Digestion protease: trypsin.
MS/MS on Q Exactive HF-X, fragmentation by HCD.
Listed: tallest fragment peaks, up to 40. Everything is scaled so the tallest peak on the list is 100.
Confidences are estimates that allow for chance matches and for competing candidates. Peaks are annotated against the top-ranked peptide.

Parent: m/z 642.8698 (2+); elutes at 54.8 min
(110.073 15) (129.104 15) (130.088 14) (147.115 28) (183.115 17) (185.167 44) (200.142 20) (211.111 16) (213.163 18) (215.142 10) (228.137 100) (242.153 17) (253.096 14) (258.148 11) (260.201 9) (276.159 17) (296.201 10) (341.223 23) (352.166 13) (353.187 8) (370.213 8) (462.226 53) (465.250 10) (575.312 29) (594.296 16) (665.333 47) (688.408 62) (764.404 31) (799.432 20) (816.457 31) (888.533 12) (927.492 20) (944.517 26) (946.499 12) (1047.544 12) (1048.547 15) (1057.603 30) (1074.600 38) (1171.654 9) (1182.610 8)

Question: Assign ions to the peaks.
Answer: 228.137 -> b2 | 462.226 -> y4 | 816.457 -> y7 | 1057.603 -> y9 | 575.312 -> y5 | 147.115 -> y1 | 944.517 -> y8 | 341.223 -> b3 | 927.492 -> y8-NH3 | 799.432 -> y7-NH3 | 200.142 -> a2 | 276.159 -> y2 | 242.153 -> internal-LQ | 211.111 -> b2-NH3 | 129.104 -> y1-H2O | 130.088 -> y1-NH3 | 258.148 -> y2-H2O | 1171.654 -> y10 | 370.213 -> internal-LQQ

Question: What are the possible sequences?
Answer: LNLQQLIGEEK
How sure: 99%
Alternative assignments: none close